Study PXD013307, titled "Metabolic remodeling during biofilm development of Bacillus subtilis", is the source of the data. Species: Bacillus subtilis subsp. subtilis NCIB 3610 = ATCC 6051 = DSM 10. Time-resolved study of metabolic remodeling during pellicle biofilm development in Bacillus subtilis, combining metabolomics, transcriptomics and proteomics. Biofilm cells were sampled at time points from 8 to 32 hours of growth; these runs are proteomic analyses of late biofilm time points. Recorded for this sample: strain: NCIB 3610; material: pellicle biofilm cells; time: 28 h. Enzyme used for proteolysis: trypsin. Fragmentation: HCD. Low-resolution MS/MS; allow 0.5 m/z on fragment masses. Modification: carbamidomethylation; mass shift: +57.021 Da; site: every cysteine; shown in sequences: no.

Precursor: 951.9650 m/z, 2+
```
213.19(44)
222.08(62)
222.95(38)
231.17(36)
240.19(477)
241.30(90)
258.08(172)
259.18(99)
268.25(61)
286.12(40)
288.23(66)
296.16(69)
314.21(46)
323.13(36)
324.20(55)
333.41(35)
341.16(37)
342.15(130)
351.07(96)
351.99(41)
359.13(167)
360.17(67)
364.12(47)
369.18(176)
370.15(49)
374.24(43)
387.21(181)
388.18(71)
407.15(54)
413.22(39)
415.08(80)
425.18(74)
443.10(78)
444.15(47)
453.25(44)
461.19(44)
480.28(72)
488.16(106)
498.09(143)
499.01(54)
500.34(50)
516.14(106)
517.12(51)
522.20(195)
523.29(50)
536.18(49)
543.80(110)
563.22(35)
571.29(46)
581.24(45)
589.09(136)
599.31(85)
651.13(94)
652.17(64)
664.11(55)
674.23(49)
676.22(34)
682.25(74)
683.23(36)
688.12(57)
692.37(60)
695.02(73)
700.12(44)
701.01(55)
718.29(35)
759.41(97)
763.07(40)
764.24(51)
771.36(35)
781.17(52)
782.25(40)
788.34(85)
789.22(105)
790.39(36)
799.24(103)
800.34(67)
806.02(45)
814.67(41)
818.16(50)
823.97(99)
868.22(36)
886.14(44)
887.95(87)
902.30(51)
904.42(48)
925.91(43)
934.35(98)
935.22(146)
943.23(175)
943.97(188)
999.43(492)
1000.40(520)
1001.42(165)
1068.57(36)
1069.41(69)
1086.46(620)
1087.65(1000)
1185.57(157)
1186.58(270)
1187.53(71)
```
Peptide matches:
- EKEETTVSPNHEYALR | 0.99
Calculated mass: 1901.9119 Da; Mass error: +1.9 ppm; Share of listed intensity explained: 42%; Bond coverage: 10 of 15; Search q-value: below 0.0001; Taxon: Bacillus subtilis; Stretches of unproven order: E1-K2, H11-E12, Y13-A14, L15-R16
What each peak is: 240.19: b2-H2O, 258.08: b2, 288.23: y2, 341.16: y3-H2O, 342.15: y3-NH3, 359.13: y3 or a3, 369.18: b3-H2O, 387.21: b3, 488.16: a4, 498.09: b4-H2O, 499.01: b4-H2O isotope, 516.14: b4, 522.20: y4, 523.29: y4 isotope, 543.80: y9²⁺, 599.31: b5-H2O, 718.29: b6, 771.36: y6-NH3, 788.34: y6, 799.24: b7-H2O, 902.30: y7, 904.42: b8, 943.23: precursor-H2O²⁺, 999.43: y8, 1001.42: b9, 1069.41: y9-NH3, 1086.46: y9, 1185.57: y10